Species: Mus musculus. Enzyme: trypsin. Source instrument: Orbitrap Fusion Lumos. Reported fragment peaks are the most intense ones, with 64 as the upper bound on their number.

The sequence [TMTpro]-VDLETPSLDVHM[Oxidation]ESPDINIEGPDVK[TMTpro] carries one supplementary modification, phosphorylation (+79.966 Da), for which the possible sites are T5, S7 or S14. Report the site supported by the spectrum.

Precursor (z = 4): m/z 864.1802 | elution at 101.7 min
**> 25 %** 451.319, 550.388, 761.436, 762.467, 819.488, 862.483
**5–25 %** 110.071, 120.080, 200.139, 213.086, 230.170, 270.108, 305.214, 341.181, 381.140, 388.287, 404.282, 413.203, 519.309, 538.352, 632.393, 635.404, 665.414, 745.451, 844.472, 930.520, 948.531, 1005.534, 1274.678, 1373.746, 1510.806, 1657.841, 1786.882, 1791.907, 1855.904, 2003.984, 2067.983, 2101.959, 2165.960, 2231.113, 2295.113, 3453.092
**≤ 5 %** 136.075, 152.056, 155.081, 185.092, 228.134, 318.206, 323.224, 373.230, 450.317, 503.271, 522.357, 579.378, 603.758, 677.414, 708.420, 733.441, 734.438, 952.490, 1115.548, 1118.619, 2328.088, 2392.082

The ion evidence from b9 at 1274.678, b10 at 1373.746 and b11 at 1510.806 matches a modified S14 and not a modification on S7. b5 at 862.483, b9 at 1274.678 and b11 at 1510.806 can be matched with the modification on S14, but not with it on T5. So it is S14: [TMTpro]-VDLETPSLDVHM[Oxidation]ES[Phospho]PDINIEGPDVK[TMTpro].

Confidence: 99%
Ion assignments:
- 451.32: y1
- 550.39: y2
- 665.41: y3
- 762.47: y4
- 819.49: y5
- 948.53: y6
- 404.28: b1
- 519.31: b2
- 632.39: b3
- 761.44: b4
- 862.48: b5
- 1274.68: b9
- 1373.75: b10
- 1510.81: b11
- 1657.84: b12
- 1786.88: b13
- 2165.96: b16
- 930.52: y6-H2O
- 844.47: b5-H2O
- 1855.90: b14-H3PO4
- 2067.98: b16-H3PO4
- 2101.96: b16-CH4SO
- 2295.11: b18-H3PO4
- 733.44: a4
- 155.08: internal GP
- 185.09: internal PS
- 200.14: internal IN-CO
- 213.09: internal PD
- 228.13: internal IN
- 270.11: internal GPD
- 413.20: internal PSLD
- 110.07: H immonium
- 305.21: whole tag